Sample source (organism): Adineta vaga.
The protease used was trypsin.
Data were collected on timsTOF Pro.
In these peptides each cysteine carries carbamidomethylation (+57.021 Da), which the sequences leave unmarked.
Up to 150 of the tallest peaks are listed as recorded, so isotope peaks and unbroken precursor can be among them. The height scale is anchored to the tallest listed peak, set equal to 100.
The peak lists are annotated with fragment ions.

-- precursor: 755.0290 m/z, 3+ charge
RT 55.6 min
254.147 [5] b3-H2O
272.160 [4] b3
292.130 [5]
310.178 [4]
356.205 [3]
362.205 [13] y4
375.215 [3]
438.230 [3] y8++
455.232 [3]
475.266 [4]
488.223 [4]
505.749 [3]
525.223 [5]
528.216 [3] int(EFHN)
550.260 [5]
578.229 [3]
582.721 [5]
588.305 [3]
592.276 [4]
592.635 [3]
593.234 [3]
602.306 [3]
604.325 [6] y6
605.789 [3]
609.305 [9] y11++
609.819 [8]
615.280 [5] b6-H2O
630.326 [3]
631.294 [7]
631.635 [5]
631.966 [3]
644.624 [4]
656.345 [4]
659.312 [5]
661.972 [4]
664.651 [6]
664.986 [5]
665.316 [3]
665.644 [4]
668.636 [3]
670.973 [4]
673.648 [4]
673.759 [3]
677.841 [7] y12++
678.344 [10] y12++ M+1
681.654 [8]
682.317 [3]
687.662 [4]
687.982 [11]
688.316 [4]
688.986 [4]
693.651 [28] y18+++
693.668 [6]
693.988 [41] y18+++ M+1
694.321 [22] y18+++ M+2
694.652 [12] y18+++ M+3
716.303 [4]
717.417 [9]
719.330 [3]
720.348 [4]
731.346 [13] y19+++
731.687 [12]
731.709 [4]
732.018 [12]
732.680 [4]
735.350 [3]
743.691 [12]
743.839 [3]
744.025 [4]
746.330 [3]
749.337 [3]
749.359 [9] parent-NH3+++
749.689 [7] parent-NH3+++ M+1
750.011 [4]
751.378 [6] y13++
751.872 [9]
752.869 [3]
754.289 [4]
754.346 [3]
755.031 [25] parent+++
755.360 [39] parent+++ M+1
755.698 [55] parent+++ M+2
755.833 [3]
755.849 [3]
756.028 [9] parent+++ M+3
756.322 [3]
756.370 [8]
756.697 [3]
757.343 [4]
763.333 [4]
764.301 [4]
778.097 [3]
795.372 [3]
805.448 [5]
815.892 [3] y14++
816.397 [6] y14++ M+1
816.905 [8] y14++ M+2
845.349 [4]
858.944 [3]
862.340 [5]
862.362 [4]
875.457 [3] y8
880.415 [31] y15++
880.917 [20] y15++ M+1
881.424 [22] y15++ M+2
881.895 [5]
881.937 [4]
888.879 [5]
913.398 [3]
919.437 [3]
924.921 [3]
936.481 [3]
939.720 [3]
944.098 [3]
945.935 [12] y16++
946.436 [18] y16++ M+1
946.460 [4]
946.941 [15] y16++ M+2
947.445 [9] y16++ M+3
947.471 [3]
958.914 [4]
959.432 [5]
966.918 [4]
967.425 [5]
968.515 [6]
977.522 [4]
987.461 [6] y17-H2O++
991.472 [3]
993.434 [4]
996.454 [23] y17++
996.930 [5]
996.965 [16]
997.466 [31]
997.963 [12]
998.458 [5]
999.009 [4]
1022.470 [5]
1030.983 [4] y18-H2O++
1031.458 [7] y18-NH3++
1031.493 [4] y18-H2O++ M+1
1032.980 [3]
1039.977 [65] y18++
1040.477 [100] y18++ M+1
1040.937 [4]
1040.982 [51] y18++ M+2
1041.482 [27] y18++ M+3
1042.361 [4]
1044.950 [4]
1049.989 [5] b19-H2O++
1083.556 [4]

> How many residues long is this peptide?
20 amino acid residues.

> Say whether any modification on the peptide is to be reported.
No, nothing to report.

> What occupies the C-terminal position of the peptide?
K (lysine).

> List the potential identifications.
ALSTMEEFHNLDRDIEGSAK
Confidence in the match: very high, 99%